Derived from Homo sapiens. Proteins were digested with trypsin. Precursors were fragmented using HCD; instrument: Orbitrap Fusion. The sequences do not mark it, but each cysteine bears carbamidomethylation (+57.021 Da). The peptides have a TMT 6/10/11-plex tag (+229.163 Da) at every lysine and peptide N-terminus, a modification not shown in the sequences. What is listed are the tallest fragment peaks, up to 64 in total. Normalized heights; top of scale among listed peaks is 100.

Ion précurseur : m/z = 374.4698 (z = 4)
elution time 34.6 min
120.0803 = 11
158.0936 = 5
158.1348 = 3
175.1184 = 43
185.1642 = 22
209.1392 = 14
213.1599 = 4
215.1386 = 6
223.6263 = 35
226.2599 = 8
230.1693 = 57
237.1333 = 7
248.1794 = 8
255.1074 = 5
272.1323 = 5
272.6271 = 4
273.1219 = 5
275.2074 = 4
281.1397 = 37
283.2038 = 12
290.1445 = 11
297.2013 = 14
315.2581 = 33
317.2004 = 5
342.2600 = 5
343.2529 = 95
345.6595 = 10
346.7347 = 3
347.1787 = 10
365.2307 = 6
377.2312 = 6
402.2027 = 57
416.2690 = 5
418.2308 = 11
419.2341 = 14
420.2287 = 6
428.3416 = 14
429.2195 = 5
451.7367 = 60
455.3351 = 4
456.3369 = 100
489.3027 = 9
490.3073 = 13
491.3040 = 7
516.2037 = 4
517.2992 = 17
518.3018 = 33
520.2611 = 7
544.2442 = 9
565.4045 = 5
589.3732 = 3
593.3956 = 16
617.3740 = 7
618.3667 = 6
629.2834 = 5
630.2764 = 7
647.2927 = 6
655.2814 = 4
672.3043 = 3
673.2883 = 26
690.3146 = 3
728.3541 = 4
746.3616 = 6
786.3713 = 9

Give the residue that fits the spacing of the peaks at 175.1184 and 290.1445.
Gap 115.0261: aspartate (D), residue mass 115.0269.

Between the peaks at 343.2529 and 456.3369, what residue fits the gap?
The two peaks differ by 113.0840; this matches leucine or isoleucine (L/I), residue mass 113.0841.

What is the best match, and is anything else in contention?
LLHVIEDRDR
Confidence: 0.99

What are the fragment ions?
175.12  y(1)+
290.14  y(2)+
223.63  y(3)++
281.14  y(4)++
690.31  y(5)+
345.66  y(5)++
402.20  y(6)++
451.74  y(7)++
520.26  y(8)++
347.18  y(8)+++
343.25  b(1)+
456.34  b(2)+
593.40  b(3)+
297.20  b(3)++
346.73  b(4)++
158.09  y(1)-NH3+
272.13  y(2)-H2O+
273.12  y(2)-NH3+
429.22  y(3)-NH3+
544.24  y(4)-NH3+
272.63  y(4)-NH3++
672.30  y(5)-H2O+
673.29  y(5)-NH3+
786.37  y(6)-NH3+
315.26  a(1)+
428.34  a(2)+
565.40  a(3)+
185.16  int(VI-CO)
209.14  int(HV-CO)
213.16  int(VI)
237.13  int(HV)
516.20  int(EDRD)
230.17  whole tag

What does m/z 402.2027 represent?
The ion at m/z 402.2027 is y(6)++, corresponding to the last 6 residues (IEDRDR), charge 2+.

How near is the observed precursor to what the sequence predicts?
Expected m/z 374.4702; deviation -1.1 ppm.

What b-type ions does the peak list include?
b1, b2, b3 and b4.